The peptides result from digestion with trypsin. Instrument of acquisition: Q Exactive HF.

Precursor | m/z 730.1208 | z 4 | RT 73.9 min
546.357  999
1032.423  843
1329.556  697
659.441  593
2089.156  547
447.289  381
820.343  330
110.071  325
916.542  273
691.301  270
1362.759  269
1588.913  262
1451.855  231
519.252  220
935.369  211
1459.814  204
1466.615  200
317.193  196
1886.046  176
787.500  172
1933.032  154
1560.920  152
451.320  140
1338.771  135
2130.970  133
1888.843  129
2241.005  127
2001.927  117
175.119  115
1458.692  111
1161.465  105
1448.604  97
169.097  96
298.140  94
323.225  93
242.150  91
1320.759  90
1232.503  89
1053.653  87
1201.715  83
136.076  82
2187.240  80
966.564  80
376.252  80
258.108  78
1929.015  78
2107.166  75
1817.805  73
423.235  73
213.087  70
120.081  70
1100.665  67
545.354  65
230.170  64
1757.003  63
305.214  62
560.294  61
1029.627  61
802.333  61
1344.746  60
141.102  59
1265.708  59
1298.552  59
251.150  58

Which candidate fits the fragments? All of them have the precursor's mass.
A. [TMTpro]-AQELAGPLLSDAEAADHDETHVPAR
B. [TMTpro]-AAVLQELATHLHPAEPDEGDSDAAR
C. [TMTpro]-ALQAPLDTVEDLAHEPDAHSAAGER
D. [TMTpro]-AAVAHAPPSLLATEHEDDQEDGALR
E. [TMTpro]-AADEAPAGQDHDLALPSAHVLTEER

Result: B, [TMTpro]-AAVLQELATHLHPAEPDEGDSDAAR. Per candidate, the matched b and y ions number 2 for A, 29 for B, 2 for C, 4 for D and 3 for E.

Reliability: 99%
Interpreted peaks:
110.071: imm(H)
141.102: int PA-28
169.097: int PA
175.119: y1
213.087: int PD
242.150: int LQ
251.150: int HL
258.108: int QE
298.140: int PAE
305.214: whole tag
317.193: y3
376.252: b1
423.235: int LATH
447.289: b2
519.252: y5
546.357: b3
659.441: b4
691.301: y7
787.500: b5
802.333: y8-18
820.343: y8
916.542: b6
935.369: y9
1029.627: b7
1032.423: y10
1100.665: b8
1161.465: y11
1201.715: b9
1232.503: y12
1320.759: b10-18
1329.556: y13
1338.771: b10
1448.604: y14-18
1451.855: b11
1466.615: y14
1560.920: a12
1588.913: b12
1757.003: b14
1817.805: y17
1886.046: b15
1888.843: y18
2001.927: y19
2130.970: y20
2241.005: y21-18